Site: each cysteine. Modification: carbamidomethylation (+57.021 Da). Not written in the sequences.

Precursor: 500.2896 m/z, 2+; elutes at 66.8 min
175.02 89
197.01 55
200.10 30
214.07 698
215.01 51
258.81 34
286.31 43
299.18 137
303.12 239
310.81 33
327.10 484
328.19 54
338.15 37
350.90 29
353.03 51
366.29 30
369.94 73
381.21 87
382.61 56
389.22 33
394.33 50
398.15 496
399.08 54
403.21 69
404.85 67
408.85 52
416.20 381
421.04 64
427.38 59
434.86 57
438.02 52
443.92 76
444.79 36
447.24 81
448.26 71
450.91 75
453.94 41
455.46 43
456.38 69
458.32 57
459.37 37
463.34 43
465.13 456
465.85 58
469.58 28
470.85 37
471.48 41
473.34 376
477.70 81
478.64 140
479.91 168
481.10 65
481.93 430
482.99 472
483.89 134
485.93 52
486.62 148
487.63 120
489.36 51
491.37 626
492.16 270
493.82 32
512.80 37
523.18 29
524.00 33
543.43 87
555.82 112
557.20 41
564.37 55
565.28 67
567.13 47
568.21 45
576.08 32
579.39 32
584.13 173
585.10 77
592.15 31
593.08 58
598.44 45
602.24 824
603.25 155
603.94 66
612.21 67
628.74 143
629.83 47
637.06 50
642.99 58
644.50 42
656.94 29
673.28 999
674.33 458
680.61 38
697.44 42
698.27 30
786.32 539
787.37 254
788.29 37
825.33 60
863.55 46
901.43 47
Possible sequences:
#1 VNIAWIQR: confident
PTMs: none
Monoisotopic mass: 998.5661 Da
Precursor mass error: -1.5 ppm
Share of listed intensity explained: 52%
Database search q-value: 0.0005
Source protein: Aminopeptidase (A0A220K8P2)
Residues: 910-917
Neutral mass: 998.565 Da
Peak labels: 175.02: y1; 303.12: y2; 416.20: y3; 602.24: y4; 673.28: y5; 786.32: y6; 214.07: b2; 327.10: b3; 584.13: b5; 825.33: b7; 197.01: b2-NH3; 381.21: b4-NH3; 299.18: a3; 398.15: b4 or y3-H2O; 491.37: parent-H2O^2; 585.10: b5 iso1; 603.25: y4 iso1; 674.33: y5 iso1; 787.37: y6 iso1

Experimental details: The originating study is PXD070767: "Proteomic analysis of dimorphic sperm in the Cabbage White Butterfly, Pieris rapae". The sample was sourced from Pieris rapae rapae. Digest: trypsin. Spectra were acquired by CID fragmentation; the instrument was Orbitrap Fusion Lumos. Fragment m/z values are accurate only to about 0.5.